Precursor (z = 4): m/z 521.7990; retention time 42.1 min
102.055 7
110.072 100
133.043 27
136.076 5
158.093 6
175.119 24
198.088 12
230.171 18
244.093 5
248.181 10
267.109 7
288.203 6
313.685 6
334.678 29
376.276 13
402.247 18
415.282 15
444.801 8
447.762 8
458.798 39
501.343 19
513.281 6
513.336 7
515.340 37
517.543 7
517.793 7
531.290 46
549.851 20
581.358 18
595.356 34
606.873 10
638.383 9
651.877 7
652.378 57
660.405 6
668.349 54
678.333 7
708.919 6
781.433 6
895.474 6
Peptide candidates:
* [TMT6plex]-K[TMT6plex]LESLC[Carbamidomethyl]NIHENIR: firm
Modifications: a TMT 6/10/11-plex tag on the N-terminus, a TMT 6/10/11-plex tag on K1 and carbamidomethylation on C6 | Calculated mass: 2083.1614 Da | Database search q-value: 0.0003 | Protein: Coatomer subunit alpha (COPA, I3KDA2) | Protein positions: 517-529 | Precursor neutral mass: 2083.167 Da | Residues the ladder does not order: K1-E3
Fragment assignments:
* 102.055 = Imm-E
* 110.072 = Imm-H
* 133.043 = Imm-C(cam)
* 158.093 = y1-NH3
* 175.119 = y1
* 230.171 = cleaved tag
* 244.093 = EN internal
* 267.109 = HE internal
* 288.203 = y2
* 334.678 = y5^2
* 402.247 = y3
* 415.282 = b3^2
* 458.798 = b4^2
* 513.281 = y4-H2O
* 515.340 = b5^2
* 517.543 = precursor-NH3^4
* 517.793 = precursor-NH3^4 iso1
* 531.290 = y4
* 595.356 = b6^2
* 652.378 = b7^2
* 668.349 = y5
* 708.919 = b8^2
* 781.433 = y6
* 895.474 = y7

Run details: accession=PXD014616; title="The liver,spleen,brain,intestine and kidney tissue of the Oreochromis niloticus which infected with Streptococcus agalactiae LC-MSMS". Species: Oreochromis niloticus niloticus. Sample details: fraction: 5. Digestion of the proteins employed trypsin. Tandem mass spectra were obtained on Q Exactive by means of HCD fragmentation.